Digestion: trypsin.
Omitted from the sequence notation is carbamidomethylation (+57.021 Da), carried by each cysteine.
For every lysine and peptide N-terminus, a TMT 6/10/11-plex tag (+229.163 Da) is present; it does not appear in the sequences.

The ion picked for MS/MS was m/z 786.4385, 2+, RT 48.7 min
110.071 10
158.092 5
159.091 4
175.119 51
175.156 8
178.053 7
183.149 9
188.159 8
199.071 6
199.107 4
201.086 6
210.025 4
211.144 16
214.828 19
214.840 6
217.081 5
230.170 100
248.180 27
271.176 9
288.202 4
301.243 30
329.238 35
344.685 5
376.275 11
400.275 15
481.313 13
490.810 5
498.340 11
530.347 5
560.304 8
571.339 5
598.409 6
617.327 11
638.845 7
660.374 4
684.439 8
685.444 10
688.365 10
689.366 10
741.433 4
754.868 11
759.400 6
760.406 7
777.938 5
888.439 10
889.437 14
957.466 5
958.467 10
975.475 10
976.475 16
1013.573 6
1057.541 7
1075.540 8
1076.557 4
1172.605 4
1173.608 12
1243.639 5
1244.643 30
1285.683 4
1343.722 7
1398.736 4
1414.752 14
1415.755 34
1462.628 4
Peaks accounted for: 175.119 y1, 288.202 y2, 498.340 y4, 684.439 y6, 1172.605 y11, 1243.639 y12, 329.238 b1, 400.275 b2, 560.304 b3, 617.327 b4, 688.365 b5, 759.400 b6, 888.439 b7, 975.475 b8, 158.092 y1-NH3, 271.176 y2-NH3, 481.313 y4-NH3, 957.466 b8-H2O, 301.243 a1, 230.170 cleaved tag
Peptide candidates:
* VACGAAESVPLIR (0.90)
Modifications: only the fixed ones; Elemental formula: C65[13C]4H119N18[15N]O20S; Matched intensity: 46%; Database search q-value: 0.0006; Neutral mass: 1570.862 Da